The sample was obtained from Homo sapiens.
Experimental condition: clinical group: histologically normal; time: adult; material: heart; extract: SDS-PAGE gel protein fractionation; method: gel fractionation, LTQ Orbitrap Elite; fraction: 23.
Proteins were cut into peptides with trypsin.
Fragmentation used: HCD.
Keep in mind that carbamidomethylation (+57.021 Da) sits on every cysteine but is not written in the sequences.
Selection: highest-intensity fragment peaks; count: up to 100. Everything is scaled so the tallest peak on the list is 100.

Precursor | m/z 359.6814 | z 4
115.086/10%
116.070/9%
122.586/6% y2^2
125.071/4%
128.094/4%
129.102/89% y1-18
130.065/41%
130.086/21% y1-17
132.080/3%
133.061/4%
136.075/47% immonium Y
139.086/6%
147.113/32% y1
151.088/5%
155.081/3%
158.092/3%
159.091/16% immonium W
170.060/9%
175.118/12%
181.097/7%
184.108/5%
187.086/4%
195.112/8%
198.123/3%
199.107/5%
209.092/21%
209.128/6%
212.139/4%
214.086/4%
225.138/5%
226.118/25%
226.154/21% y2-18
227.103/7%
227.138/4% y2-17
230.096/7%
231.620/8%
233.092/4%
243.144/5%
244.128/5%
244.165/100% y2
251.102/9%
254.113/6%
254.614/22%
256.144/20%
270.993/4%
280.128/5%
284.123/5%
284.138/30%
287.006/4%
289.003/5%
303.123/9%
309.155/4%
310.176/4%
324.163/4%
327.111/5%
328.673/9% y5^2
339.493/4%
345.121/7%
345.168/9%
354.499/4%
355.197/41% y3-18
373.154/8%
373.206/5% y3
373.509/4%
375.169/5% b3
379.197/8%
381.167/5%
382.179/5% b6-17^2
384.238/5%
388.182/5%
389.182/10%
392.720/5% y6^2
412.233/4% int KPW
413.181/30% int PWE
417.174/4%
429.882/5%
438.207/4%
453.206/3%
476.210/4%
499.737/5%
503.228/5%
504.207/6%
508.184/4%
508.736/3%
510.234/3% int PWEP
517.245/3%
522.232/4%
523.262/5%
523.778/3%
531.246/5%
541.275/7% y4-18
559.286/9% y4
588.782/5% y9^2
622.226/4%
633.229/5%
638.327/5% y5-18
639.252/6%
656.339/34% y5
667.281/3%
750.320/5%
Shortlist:
* MKN[Deamidated]YNKPWEPK (good)
* MKNYN[Deamidated]KPWEPK (speculative)
Too few site-determining ions to place the modification firmly.
Calculated monoisotopic mass: 1434.6966 Da
Error: -0.1 ppm
Intensity explained: 48%
Neutral mass: 1434.696 Da